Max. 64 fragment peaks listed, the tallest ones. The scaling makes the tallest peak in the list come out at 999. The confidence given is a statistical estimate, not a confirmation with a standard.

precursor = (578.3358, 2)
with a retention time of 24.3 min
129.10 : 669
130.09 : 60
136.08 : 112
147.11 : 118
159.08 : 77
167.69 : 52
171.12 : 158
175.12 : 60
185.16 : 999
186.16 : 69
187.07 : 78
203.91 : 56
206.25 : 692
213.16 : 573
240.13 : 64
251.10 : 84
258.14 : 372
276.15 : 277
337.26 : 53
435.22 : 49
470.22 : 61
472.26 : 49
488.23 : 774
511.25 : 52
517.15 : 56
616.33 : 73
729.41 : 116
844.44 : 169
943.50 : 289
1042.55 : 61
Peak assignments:
| m/z | ion |
|---|---|
| 147.11 | y1 +K |
| 276.15 | y2 +E |
| 488.23 | y4 +PD |
| 616.33 | y5 +K |
| 729.41 | y6 +I |
| 844.44 | y7 +D |
| 943.50 | y8 +V |
| 472.26 | y8++ |
| 213.16 | b2 +IV |
| 129.10 | y1-H2O |
| 130.09 | y1-NH3 |
| 258.14 | y2-H2O |
| 470.22 | y4-H2O |
| 185.16 | a2 |
Interpretation: IVVDIKPDEK
Estimated probability: 0.99
Formula: C52H90N12O17
Calculated mass: 1154.6547 Da
Error: +2.0 ppm
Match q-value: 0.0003
Residues the ladder does not order: I1-V2, P7-D8

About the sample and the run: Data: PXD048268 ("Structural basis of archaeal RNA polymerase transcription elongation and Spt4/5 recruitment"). The sample under study is from Pyrococcus furiosus. Sample details: material: His-tag affinity eluate from cell lysate; genotype: His-tagged rpoD (RNA polymerase subunit D); treatment: pulldown bait: His-tagged RNA polymerase; time: 12 hours growth; medium: half-strength SME with yeast extract, peptone, pyruvate; setting: 95 °C, anaerobic. The peptides come from proteins digested with trypsin. Acquisition instrument: Q Exactive HF.